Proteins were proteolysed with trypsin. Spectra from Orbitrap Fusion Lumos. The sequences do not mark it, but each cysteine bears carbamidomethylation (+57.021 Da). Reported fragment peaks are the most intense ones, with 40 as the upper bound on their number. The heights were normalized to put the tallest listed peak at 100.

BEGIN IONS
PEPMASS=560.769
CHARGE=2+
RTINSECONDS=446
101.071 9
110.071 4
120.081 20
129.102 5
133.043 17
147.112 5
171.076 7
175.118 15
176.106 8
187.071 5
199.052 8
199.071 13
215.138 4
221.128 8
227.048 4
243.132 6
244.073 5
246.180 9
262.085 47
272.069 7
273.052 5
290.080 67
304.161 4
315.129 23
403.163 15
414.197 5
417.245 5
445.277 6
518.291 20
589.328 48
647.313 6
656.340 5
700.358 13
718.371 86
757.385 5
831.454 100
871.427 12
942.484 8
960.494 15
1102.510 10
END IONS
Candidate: CEIEATLER
Assignment confidence: almost certain, 99%
Mods: only the fixed ones
Calculated monoisotopic mass: 1119.5230 Da
Explained intensity: 72%
Bonds covered: 8 of 8
Measured neutral mass: 1119.523 Da
Residues the ladder does not order: none
Peak assignments: 175.118 (y1), 304.161 (y2), 417.245 (y3), 518.291 (y4), 589.328 (y5), 718.371 (y6), 831.454 (y7), 960.494 (y8), 290.080 (b2), 403.163 (b3), 700.358 (y6-H2O), 942.484 (y8-H2O), 272.069 (b2-H2O), 133.043 (a1), 262.085 (a2), 215.138 (int(TL)), 243.132 (int(EI))